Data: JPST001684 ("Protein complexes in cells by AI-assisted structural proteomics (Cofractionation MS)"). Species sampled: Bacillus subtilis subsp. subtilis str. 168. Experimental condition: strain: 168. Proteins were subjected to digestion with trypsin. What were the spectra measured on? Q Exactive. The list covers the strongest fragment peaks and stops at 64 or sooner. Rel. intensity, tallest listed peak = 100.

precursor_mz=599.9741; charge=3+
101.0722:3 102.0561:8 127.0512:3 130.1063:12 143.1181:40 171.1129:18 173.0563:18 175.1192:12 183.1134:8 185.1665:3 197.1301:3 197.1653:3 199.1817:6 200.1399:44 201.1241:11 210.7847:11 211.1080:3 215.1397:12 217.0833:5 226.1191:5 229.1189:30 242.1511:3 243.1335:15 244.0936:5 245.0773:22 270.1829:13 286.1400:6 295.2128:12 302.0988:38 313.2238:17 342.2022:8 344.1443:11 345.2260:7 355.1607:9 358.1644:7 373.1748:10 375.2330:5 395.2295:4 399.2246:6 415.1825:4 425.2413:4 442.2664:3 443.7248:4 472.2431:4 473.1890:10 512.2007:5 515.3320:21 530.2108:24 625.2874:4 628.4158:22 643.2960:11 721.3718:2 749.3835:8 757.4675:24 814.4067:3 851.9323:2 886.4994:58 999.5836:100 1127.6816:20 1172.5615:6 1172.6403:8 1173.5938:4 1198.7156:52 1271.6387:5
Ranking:
* GLADGLVSGAAHSTADTVR: 90%
Calculated monoisotopic mass: 1796.9017 Da; Share of listed intensity explained: 13%; Bond coverage: 9 of 18; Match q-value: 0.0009; Protein's organism: Bacillus subtilis; Measured neutral mass: 1796.900 Da
Ion assignments:
175.1192: y(1)
375.2330: y(3)
749.3835: y(7)
443.7248: y(8)(2+)
1172.5615: y(12)
1271.6387: y(13)
721.3718: y(15)(2+)
814.4067: y(17)(2+)
171.1129: b(2)
242.1511: b(3)
472.2431: y(4)-18
143.1181: a(2)